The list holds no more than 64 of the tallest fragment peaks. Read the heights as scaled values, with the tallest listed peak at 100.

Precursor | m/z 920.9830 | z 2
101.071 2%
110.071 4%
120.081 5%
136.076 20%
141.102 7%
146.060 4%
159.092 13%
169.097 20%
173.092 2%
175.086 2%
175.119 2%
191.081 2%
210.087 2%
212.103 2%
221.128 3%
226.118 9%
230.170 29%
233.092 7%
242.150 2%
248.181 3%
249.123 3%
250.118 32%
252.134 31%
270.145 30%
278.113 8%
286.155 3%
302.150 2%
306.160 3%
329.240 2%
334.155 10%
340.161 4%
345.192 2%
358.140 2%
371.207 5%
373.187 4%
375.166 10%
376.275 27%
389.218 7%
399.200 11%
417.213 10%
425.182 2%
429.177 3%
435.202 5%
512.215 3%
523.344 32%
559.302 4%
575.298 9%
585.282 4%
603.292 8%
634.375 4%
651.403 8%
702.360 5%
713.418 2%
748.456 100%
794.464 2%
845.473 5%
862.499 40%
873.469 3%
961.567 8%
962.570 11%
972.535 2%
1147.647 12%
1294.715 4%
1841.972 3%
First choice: NYPATFWVNPQFK(tmt)
Reliability: confident
Monoisotopic mass: 1839.9511 Da | Error: +0.2 ppm | Share of listed intensity explained: 84% | Backbone bonds with an ion: 10 of 12 | Source protein: Calpain-1 catalytic subunit (CAPN1, P07384) | Residues: 386-398 | Species: Homo sapiens | Measured neutral mass: 1839.951 Da
Annotated peaks: {"101.07": "immonium Q", "120.08": "immonium F", "136.08": "immonium Y", "141.10": "PA-CO internal", "159.09": "immonium W", "169.10": "PA internal", "173.09": "AT internal", "212.10": "NP internal", "221.13": "TF-CO internal", "226.12": "PQ internal", "230.17": "whole tag", "249.12": "TF internal", "250.12": "a2", "252.13": "PAT-H2O internal", "270.15": "PAT internal", "278.11": "b2", "286.16": "WV internal", "306.16": "FW-CO internal", "334.16": "FW internal", "340.16": "NPQ internal", "358.14": "b3-NH3", "373.19": "PQF internal", "375.17": "b3", "376.28": "y1", "417.21": "PATF internal", "429.18": "b4-NH3", "435.20": "TFW internal", "523.34": "y2", "603.29": "PATFW internal", "634.38": "y3-NH3", "651.40": "y3", "702.36": "PATFWV internal", "748.46": "y4", "845.47": "y5-NH3", "862.50": "y5", "961.57": "y6", "1147.65": "y7", "1294.72": "y8"}

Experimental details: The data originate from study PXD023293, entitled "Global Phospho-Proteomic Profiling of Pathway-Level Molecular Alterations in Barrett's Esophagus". Sample: Homo sapiens. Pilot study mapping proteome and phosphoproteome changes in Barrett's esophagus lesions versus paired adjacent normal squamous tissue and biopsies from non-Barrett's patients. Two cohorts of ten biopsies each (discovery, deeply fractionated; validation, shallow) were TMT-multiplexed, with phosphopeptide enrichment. Recorded for this sample: material: esophageal biopsy; multiplexed: Barrett's esophagus, paired adjacent normal and non-Barrett's control biopsies. Enzymatic digestion was performed using trypsin. The measurements were made on Q Exactive HF-X. Charge deconvolution was applied to those fragments whose charge was readable.